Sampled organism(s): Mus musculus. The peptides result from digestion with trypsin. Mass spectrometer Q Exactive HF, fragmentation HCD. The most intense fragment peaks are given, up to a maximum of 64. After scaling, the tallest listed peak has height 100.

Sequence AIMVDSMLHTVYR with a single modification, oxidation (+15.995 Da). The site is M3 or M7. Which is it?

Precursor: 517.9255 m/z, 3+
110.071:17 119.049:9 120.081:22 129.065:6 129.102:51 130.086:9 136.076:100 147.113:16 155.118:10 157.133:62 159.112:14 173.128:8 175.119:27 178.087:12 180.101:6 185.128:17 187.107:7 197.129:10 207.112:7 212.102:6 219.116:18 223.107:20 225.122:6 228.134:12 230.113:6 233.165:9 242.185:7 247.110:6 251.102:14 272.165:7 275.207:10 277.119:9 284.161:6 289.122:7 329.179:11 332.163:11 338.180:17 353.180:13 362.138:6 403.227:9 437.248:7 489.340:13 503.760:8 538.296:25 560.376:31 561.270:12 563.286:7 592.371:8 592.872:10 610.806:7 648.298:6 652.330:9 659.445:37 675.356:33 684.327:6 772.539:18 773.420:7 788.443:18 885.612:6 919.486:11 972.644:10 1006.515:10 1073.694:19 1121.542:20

With the modification at M3, the peptide reads AIM[Oxidation]VDSMLHTVYR. The fragment evidence, b3 at 332.163, y9(2+) at 561.270 and y9 at 1121.542, agrees with M3 but not with M7.

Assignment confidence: almost certain, 99%
Explained peaks:
mz,ion
110.071,immonium H
136.076,immonium Y
157.133,a2
175.119,y1
185.128,b2
219.116,internal-M[Oxidation]V-CO
247.110,internal-M[Oxidation]V
329.179,y5-H2O(2+)
332.163,b3
338.180,y2
362.138,internal-M[Oxidation]VD
437.248,y3
503.760,y8(2+)
538.296,y4
561.270,y9(2+)
610.806,y10(2+)
652.330,y11-CH4SO(2+)
675.356,y5
684.327,y11(2+)
788.443,y6
919.486,y7
1006.515,y8
1121.542,y9
Likely co-fragmented peptide: YSVQTSLIVATLKK (3+, m/z 517.64): y1 147.113, b2 251.102, y2 275.207, y4 489.340, y5 560.376, y6 659.445, y8 885.612, y9 972.644, y10 1073.694